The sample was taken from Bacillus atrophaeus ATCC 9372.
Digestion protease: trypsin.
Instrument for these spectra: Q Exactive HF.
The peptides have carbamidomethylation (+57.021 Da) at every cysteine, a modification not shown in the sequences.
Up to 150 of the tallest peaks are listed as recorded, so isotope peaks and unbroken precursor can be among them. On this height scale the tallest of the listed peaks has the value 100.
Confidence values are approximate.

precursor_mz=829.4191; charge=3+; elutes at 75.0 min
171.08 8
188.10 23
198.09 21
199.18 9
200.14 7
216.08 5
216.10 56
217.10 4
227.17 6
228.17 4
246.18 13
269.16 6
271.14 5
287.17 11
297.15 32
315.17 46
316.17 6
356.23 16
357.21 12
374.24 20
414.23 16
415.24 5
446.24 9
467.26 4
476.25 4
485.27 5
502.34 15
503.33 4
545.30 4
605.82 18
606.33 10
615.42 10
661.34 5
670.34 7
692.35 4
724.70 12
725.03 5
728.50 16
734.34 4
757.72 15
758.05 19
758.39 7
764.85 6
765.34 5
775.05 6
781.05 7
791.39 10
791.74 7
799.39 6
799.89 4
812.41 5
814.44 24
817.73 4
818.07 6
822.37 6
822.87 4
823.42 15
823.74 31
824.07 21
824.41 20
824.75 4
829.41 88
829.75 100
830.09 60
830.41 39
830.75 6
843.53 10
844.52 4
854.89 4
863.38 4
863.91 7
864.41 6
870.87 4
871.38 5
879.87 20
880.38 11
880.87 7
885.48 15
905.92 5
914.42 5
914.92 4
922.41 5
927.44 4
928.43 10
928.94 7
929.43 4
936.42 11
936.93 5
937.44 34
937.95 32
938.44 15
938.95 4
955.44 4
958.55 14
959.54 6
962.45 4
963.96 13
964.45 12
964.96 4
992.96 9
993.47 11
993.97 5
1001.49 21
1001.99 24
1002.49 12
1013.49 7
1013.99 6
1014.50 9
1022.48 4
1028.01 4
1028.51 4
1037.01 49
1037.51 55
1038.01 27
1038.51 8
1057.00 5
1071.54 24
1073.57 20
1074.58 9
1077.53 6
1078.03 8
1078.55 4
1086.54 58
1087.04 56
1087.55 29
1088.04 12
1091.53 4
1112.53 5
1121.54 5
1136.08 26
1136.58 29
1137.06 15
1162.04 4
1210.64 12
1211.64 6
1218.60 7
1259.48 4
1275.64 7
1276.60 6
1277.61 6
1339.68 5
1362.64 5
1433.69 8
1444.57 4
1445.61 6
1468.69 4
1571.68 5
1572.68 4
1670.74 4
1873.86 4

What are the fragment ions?
parent^3+i = 829.75 | parent^3 = 829.41 | parent^3+2i = 830.09 | y18^2 = 1086.54 | b2 = 216.10 | y18^2+i = 1087.04 | y17^2+i = 1037.51 | y17^2 = 1037.01 | b3 = 315.17 | y15^2 = 937.44 | y15^2+i = 937.95 | b3-18 = 297.15 | parent-17^3 = 823.74 | y19^2+i = 1136.58 | y18^2+2i = 1087.55 | y17^2+2i = 1038.01 | y19^2 = 1136.08 | y16^2+i = 1001.99 | a2 = 188.10 | parent-17^3+i = 824.07 | b2-18 = 198.09 | y16^2 = 1001.49 | b15^2 = 879.87 | y3 = 374.24 | parent-17^3+2i = 824.41 | y9 = 1073.57 | y19^3+i = 758.05 | y10^2 = 605.82 | b4 = 414.23 | y3-18 = 356.23 | y6 = 728.50 | y15^2+2i = 938.44 | y19^3 = 757.72 | y4 = 502.34 | parent-18^3 = 823.42 | y8 = 958.55 | y2 = 246.18 | y16^2+2i = 1002.49 | y10 = 1210.64 | y18^2+3i = 1088.04 | y18^3 = 724.70 | y3-17 = 357.21 | b17^2+i = 993.47 | b15^2+i = 880.38 | b16^2 = 936.42 | a3 = 287.17 | y7 = 843.53 | y5 = 615.42 | y10^2+i = 606.33 | y15-18^2 = 928.43 | y9+i = 1074.58 | int II-28 = 199.18 | b17^2 = 992.96 | y17^2+3i = 1038.51 | y18-18^2+i = 1078.03 | y11^2 = 670.34 | int AK = 200.14 | y19^3+2i = 758.39 | y15-18^2+i = 928.94 | b15^2+2i = 880.87 | y14^2 = 863.91 | y13^2 = 799.39 | int II = 227.17 | b11 = 1276.60 | y14^2+i = 864.41 | b13^2 = 764.85 | y10+i = 1211.64 | b3+i = 316.17 | y18-18^2 = 1077.53 | b14^2 = 822.37 | b11+i = 1277.61 | b5 = 485.27 | b16^2+i = 936.93 | y11-18^2 = 661.34 | b19-17^2 = 1112.53 | b4+i = 415.24 | y18^3+i = 725.03 | b17^2+2i = 993.97 | y11 = 1339.68 | b13^2+i = 765.34 | b18^2 = 1057.00 | b15-18^2+i = 871.38 | b2+i = 217.10 | y2-18 = 228.17 | y17-18^2 = 1028.01 | b14^2+i = 822.87 | b15-18^2 = 870.87 | b5-18 = 467.26 | y13^2+i = 799.89 | y15 = 1873.86 | y17-18^2+i = 1028.51 | y15^2+3i = 938.95 | y7+i = 844.52 | parent-17^3+3i = 824.75 | int AKFE = 476.25 | y15-18^2+2i = 929.43 | b20-17^2 = 1162.04

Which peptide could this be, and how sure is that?
NTVVAKFEEEEHDDDIIKQVK (99%)